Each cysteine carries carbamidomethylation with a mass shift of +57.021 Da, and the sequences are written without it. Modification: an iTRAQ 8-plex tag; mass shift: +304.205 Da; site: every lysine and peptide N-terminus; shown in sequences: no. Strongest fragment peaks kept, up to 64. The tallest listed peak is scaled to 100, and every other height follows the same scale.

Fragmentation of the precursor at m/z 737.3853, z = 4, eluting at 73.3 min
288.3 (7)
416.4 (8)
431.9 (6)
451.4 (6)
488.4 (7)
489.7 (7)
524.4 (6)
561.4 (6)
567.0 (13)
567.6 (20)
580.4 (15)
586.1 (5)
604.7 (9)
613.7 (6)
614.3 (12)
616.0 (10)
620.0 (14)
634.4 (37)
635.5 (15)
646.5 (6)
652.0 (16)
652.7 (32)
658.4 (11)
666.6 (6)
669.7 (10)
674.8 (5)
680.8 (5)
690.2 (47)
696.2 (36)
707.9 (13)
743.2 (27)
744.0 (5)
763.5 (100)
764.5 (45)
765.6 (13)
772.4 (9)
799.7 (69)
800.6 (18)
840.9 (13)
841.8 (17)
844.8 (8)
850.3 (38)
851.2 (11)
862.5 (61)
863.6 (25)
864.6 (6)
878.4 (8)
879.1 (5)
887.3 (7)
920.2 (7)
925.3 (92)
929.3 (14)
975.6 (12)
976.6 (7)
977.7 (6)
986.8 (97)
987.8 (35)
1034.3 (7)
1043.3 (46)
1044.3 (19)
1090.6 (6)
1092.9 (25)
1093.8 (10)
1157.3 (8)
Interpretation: LQVEHPVTEM(ox)ITGTDLVEW(diox)QLR, favoured
Observed mass: 2945.512 Da
Fragment assignments: 288.3 y2+ | 416.4 y3+ | 431.9 y6++ | 488.4 y7++ | 634.4 y4+ | 635.5 y4+ isotope | 666.6 y11-H2O++ | 669.7 b9++ | 743.2 b10++ | 763.5 y5+ | 764.5 y5+ isotope | 799.7 b11++ | 840.9 b12-H2O++ | 850.3 b12++ | 862.5 y6+ | 863.6 y6+ isotope | 929.3 b14++ | 975.6 y7+ | 976.6 y7+ isotope | 986.8 b15++ | 1034.3 b16-H2O++ | 1043.3 b16++ | 1090.6 y8+ | 1092.9 b17++ | 1157.3 b18++

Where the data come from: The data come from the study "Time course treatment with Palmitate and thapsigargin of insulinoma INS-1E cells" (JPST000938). Sample: Rattus rattus. Sample conditions: material: INS-1E insulinoma cells; strain: INS-1E. For digestion, trypsin was used. Fragmentation was carried out by CID, with LTQ Orbitrap Velos as the instrument. Low-resolution MS/MS; allow 0.5 m/z on fragment masses.